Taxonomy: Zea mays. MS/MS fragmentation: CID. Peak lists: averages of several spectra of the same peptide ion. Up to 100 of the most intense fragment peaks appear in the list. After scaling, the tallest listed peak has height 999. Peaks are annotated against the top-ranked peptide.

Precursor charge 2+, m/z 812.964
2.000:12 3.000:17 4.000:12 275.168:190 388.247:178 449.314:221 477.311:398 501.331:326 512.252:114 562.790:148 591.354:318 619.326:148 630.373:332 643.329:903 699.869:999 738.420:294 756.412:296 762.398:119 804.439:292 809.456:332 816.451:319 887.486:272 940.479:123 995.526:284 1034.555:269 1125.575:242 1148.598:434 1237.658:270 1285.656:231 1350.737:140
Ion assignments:
275.168 → y2
388.247 → y3
501.331 → y4
630.373 → y5
816.451 → y6
887.486 → y7
1034.555 → y8
1148.598 → y9
1285.656 → y10
643.329 → y10²⁺
699.869 → y11²⁺
756.412 → y12²⁺
477.311 → b4
591.354 → b5
738.420 → b6
809.456 → b7
995.526 → b8
562.790 → b9²⁺
1237.658 → b10
619.326 → b10²⁺
1350.737 → b11
449.314 → a4
804.439 → p-NH3²⁺
512.252 → LHNF internal
Putative peptide: IILHNFAWELLQK 99%
Formula: C79H121N19O18; Intensity explained: 94%; Stretches of unproven order: Q12-K13